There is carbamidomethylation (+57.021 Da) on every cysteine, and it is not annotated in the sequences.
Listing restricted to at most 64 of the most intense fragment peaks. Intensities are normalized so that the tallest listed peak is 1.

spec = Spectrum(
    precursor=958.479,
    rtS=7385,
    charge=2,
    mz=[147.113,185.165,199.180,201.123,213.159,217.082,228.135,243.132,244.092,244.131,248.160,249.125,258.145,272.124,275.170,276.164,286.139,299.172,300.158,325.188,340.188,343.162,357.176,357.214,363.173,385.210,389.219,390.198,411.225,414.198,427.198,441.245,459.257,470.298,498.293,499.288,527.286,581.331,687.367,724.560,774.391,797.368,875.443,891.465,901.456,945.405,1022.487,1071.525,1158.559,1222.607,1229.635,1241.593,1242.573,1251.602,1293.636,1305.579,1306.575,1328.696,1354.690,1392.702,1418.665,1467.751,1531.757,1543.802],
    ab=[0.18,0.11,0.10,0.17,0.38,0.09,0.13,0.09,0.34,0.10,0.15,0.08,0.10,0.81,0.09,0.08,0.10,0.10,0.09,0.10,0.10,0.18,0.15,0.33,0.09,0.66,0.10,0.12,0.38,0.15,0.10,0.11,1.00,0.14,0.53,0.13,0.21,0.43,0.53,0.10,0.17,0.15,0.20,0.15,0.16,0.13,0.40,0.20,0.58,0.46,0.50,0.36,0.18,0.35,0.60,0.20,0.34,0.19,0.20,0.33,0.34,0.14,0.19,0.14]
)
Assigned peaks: 147.113 y1, 248.160 y2, 411.225 y3, 581.331 y5, 1071.525 y10, 1158.559 y11, 1305.579 y12, 1418.665 y13, 1531.757 y14, 272.124 b3, 385.210 b4, 498.293 b5, 1467.751 y14-CH4SO, 244.131 a3, 357.214 a4, 470.298 a5, 286.139 int(DGI)
Putative IDs:
1. GDVILIM[+15.9949]SNGGFDGIYTK, very high, 99%
Modifications: oxidation on M7
Formula: C85H134N20O28S
Theoretical neutral mass: 1914.9397 Da
Cleavages seen: 10 of 17
Measured neutral mass: 1914.943 Da
Order not fixed by the main ion series: G1-V3, N9-D13, G14-I15

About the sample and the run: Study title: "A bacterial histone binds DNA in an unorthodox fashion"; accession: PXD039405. Conditions of this sample: organism: Bdellovibrio bacteriovorus; material: cells; extract: whole cell extract; method: Q Exactive, HCD, 120 min gradient. Proteolysis: trypsin. Fragmented using HCD.